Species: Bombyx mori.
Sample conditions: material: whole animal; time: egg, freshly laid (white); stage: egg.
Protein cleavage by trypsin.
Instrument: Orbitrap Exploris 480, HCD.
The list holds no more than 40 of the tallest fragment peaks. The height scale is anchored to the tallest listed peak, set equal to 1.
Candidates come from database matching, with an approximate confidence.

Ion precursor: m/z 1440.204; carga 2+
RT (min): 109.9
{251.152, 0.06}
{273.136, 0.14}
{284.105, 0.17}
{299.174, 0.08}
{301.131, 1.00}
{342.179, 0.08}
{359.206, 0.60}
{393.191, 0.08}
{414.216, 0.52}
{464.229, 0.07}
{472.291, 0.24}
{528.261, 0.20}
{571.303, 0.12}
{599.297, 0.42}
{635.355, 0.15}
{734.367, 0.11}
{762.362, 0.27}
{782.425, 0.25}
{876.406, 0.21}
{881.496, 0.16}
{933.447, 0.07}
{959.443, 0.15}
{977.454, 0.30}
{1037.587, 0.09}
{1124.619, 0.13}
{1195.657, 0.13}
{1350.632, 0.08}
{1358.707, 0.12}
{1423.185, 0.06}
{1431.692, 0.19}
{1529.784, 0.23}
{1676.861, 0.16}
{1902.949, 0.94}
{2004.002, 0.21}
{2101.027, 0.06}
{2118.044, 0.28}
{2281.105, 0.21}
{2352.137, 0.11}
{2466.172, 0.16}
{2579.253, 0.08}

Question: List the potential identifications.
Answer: {"YHLNAYNTPEFGNYASGVVFYLPSR": 0.99}

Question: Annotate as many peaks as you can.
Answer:
251.152  int HL
273.136  a2
299.174  int LNA
301.131  b2
342.179  y3-NH3
359.206  y3
414.216  b3
472.291  y4
528.261  b4
571.303  a5
599.297  b5
635.355  y5
734.367  a6
762.362  b6
782.425  y6
876.406  b7
881.496  y7
959.443  b8-H2O
977.454  b8
1037.587  y9
1124.619  y10
1195.657  y11
1350.632  b11
1431.692  parent-NH3²⁺
1529.784  y14
1676.861  y15
1902.949  y17
2004.002  y18
2101.027  y19-NH3
2118.044  y19
2281.105  y20
2352.137  y21
2466.172  y22
2579.253  y23

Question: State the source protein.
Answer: Apolipophorins (A0A8R2AHC4), residues 2129 to 2153 (other genes whose proteins hold it: 2).

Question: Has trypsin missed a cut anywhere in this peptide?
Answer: Zero.